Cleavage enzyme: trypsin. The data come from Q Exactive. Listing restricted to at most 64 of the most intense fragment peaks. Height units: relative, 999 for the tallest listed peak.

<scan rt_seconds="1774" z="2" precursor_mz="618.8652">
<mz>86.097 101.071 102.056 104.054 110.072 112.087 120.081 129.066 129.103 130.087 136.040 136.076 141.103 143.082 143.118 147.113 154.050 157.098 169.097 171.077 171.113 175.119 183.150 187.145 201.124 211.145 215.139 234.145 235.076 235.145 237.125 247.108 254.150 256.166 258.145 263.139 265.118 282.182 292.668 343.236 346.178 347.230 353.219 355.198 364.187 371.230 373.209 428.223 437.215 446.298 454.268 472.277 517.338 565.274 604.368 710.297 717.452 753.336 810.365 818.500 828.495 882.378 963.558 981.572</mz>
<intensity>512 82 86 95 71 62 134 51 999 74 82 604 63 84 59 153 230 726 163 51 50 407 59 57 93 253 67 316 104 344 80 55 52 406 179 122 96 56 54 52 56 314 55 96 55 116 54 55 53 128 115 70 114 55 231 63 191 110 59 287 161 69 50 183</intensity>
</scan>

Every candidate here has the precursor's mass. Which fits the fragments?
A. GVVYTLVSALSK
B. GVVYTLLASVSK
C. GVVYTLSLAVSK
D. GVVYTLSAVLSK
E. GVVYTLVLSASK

Answer: D
Matched ions (b and y): 9 for A, 8 for B, 9 for C, 11 for D and 8 for E.

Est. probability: 99%
Peak annotations:
mz,ion
129.10,a2
157.10,b2
136.08,imm Y
86.10,imm L/I
256.17,b3
235.15,VY-CO internal
234.15,y2
347.23,y3
818.50,y8
604.37,y6
717.45,y7
981.57,y9
258.15,SAV internal
147.11,y1
446.30,y4
263.14,VY internal
371.23,LSAV internal
517.34,y5
265.12,YT internal
201.12,LS internal
237.13,YT-CO internal
130.09,y1-NH3
215.14,TL internal
143.12,AV-CO internal
187.15,TL-CO internal
346.18,VYT-H2O internal
364.19,VYT internal
247.11,YT-H2O internal
373.21,TLSA internal
171.11,AV internal
963.56,y9-H2O